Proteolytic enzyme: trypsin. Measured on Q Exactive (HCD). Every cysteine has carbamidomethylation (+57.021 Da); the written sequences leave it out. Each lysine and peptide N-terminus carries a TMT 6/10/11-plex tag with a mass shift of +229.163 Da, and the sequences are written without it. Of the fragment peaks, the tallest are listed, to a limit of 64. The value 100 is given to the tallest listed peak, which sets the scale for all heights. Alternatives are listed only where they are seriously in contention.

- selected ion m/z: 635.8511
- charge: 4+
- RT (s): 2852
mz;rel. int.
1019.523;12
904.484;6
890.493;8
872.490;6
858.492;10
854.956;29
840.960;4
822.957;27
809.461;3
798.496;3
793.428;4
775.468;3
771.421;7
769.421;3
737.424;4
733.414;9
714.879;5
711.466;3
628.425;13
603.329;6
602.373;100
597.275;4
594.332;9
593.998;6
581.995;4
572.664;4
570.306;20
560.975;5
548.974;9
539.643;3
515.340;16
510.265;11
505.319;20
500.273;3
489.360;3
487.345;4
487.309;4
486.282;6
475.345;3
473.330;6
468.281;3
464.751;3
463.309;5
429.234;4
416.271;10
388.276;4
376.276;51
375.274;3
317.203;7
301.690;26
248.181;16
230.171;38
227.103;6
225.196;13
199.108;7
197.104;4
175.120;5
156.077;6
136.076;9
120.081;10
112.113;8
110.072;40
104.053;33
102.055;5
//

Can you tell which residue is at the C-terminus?
Lysine, i.e. K.

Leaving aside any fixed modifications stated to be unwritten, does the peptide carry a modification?
Yes, record oxidation on M5.

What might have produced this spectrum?
1) SVVLM[+15.9949]SHLGRPDGNVMPEK [high, 99%]

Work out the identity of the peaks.
102.055 = imm E; 104.053 = imm M; 110.072 = imm H; 199.108 = PE-CO internal; 227.103 = PE internal; 230.171 = whole tag; 301.690 = y3²⁺; 317.203 = b1; 376.276 = y1; 388.276 = a2; 416.271 = b2; 487.309 = y2-H2O; 487.345 = a3; 505.319 = y2; 515.340 = b3; 570.306 = b14³⁺; 602.373 = y3; 603.329 = b15³⁺; 628.425 = b4; 711.466 = b5-CH4SO; 714.879 = y11²⁺; 733.414 = y4; 769.421 = b12²⁺; 771.421 = y12²⁺; 775.468 = b5; 798.496 = b6-CH4SO; 854.956 = b14²⁺; 904.484 = b15²⁺

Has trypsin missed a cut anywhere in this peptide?
Missed cleavages: none.

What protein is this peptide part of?
Phosphoglycerate kinase (PGK2, I3KL67), residues 57 to 75.